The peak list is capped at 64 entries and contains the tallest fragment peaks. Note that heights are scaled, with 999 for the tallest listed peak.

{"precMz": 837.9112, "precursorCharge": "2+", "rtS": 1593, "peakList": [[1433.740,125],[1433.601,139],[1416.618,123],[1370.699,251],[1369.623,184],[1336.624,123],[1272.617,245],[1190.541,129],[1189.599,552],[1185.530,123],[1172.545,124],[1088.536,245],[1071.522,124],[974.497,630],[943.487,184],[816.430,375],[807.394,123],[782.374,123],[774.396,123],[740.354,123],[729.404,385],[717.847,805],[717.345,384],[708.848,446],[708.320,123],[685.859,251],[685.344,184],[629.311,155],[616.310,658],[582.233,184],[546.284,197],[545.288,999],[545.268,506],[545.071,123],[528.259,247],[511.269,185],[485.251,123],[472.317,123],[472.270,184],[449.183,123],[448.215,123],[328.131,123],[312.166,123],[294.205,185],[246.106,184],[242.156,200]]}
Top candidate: GAIPM(+15.99)TNGTSIAPSEGR - near certain
Formula: C68H115N21O26S; Error: +2.1 ppm; Neutral mass: 1673.808 Da; Residues the ladder does not order: G1-I3, G8-T9, S14-R17
Peak assignments:
| m/z | ion |
|---|---|
| 242.16 | b3 |
| 246.11 | int(GTS) |
| 448.22 | y4 |
| 528.26 | y5-NH3 |
| 545.27 | y5 |
| 616.31 | y6 |
| 685.34 | y14-CH4SO²⁺ |
| 708.32 | y14-H2O²⁺ |
| 708.85 | y14-NH3²⁺ |
| 717.35 | y14²⁺ |
| 729.40 | y7 |
| 740.35 | b8-H2O |
| 816.43 | y8 |
| 974.50 | y10 |
| 1071.52 | y11-NH3 |
| 1088.54 | y11 |
| 1172.55 | y12-NH3 |
| 1189.60 | y12 |
| 1272.62 | y13-CH4SO |
| 1336.62 | y13 |
| 1416.62 | y14-NH3 |

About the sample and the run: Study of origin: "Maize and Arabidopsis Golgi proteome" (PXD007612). Organisms in this study: Arabidopsis thaliana and Zea mays. Sucrose-gradient flotation centrifugation of membranes, optional free-flow electrophoresis fractionation, acetone precipitation, overnight trypsin digestion; nanoLC on C18 ChromXP trap and analytical columns (120 min) coupled to a TripleTOF 5600 plus. The proteins underwent trypsin digestion. Acquisition was done on TripleTOF 5600.